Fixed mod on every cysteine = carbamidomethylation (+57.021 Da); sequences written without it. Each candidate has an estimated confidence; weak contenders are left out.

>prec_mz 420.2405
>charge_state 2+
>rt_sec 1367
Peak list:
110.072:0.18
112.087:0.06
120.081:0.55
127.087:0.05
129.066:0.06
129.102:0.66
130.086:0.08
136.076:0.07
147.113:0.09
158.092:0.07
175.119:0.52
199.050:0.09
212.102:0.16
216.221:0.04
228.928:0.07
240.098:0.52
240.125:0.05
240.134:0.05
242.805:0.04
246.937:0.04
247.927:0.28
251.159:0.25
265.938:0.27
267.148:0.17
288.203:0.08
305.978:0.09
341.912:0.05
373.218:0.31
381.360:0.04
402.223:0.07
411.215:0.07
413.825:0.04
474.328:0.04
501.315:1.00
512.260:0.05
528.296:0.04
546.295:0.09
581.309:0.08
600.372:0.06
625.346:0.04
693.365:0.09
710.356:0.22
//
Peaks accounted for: 112.087 = Imm-R-NH3 | 129.102 = y1-H2O | 130.086 = y1-NH3 | 147.113 = y1 | 212.102 = a2 | 240.098 = b2 | 251.159 = y4++ | 501.315 = y4 | 600.372 = y5 | 693.365 = b6
Call: [Gln->pyro-Glu]-QQVPTRK
Chance of being right: 0.75
Also possible: none close
Neutral mass: 838.466 Da

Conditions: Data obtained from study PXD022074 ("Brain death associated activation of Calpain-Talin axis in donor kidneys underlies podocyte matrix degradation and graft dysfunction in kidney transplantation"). Sampled organism(s): Homo sapiens. Conditions of this sample: run type: fraction series; material: kidney cortex biopsy, pooled; fraction: gel slice 12. Cleavage enzyme: trypsin. Measurements were performed with Q Exactive HF as the instrument.